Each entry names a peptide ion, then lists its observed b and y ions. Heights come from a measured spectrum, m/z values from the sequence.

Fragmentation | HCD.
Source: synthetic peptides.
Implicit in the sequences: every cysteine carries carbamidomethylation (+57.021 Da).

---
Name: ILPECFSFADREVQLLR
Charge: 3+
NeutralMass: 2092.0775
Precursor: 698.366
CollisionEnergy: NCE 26
mzs: [175.119,227.175,457.283,514.796,529.346,550.315,628.414,667.365,740.899,820.914,847.402,885.436,913.558,933.962,990.504]
intensities: [1,15,1,1,1,1,1,3,5,14,1,7,1,100,2]
annotation: ["y1","b2","y7++","y8++","y4","y9++","y5","y11++","y12++","y13++","b7","y14++","y7","y15++","y16++"]

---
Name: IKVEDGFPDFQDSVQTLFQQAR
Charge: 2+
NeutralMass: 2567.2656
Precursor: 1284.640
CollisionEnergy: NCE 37
mzs: [175.119,242.186,246.156,341.255,374.215,470.297,502.273,585.324,649.342,762.426,789.414,863.473,991.532,1090.600,1177.632,1292.659,1420.718,1567.786,1682.813,1779.866,1983.956]
intensities: [46,42,17,20,19,7,32,18,44,22,14,32,41,19,100,30,20,36,7,77,10]
annotation: ["y1","b2","y2","b3","y3","b4","y4","b5","y5","y6","b7","y7","y8","y9","y10","y11","y12","y13","y14","y15","y17"]

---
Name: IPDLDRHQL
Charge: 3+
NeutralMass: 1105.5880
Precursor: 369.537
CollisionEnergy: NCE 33
mzs: [132.102,260.160,326.171,334.677,391.219,397.219,448.733,488.254,497.259,553.320,668.347,781.432,896.458]
intensities: [18,6,15,5,12,12,14,4,20,28,49,61,100]
annotation: ["y1","y2","b3","y5++","y6++","y3","y7++","b8++","y8++","y4","y5","y6","y7"]

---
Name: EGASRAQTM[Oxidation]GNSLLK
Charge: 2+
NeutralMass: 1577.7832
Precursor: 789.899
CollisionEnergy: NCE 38
mzs: [147.113,187.071,260.197,373.281,501.242,572.279,603.762,700.337,725.378,801.385,948.420,1206.517,1319.601]
intensities: [100,9,65,14,19,31,22,41,10,21,18,20,14]
annotation: ["y1","b2","y2","y3","b5","b6","b12++","b7","y14++","b8","b9","b12","b13"]

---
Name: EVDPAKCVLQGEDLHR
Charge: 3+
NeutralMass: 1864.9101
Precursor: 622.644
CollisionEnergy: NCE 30
mzs: [175.119,229.118,312.178,344.145,363.680,425.262,427.709,484.251,540.289,640.330,677.848,713.367,726.353,761.893,800.361,819.407,854.411,868.941,899.429,967.496,1012.513,1066.564,1226.595,1354.690]
intensities: [25,13,7,3,8,20,4,10,17,2,18,7,100,79,9,43,62,3,17,21,6,3,9,3]
annotation: ["y1","b2","y2","b3","y6++","y3","y7++","y8++","y4","b6","y11++","y12++","y6","y13++","b7","y14++","y7","y15++","b8","y8","b9","y9","y10","y11"]

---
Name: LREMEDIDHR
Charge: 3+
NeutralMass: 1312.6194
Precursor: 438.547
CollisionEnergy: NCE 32
mzs: [156.593,175.119,200.121,214.106,265.641,270.192,270.648,312.178,328.162,330.163,387.676,399.235,427.205,458.203,530.276,540.289,570.261,600.775,655.316,659.318,774.345,784.358,887.429,1002.456]
intensities: [9,24,2,5,1,6,7,100,3,2,3,18,35,1,23,9,1,1,12,15,61,3,1,3]
annotation: ["y2++","y1","b3++","y3++","b4++","b2","y4++","y2","y5++","b5++","b6++","b3","y3","y7++","b4","y4","b9++","y9++","y5","b5","b6","y6","b7","b8"]

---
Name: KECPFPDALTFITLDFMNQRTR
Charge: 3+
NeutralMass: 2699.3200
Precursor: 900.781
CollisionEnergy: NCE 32
mzs: [175.119,258.145,276.167,418.175,476.743,580.276,641.322,662.297,771.398,821.922,874.376,878.464,913.983,952.478,971.496,1020.023,1093.557,1142.083,1222.099,1286.620]
intensities: [29,13,8,66,49,5,9,11,6,13,6,14,44,41,12,100,21,90,17,11]
annotation: ["y1","b2","y2","b3","y7++","b10++","y10++","b5","y12++","y13++","b7","y14++","y15++","y7","y16++","y17++","y18++","y19++","y20++","y21++"]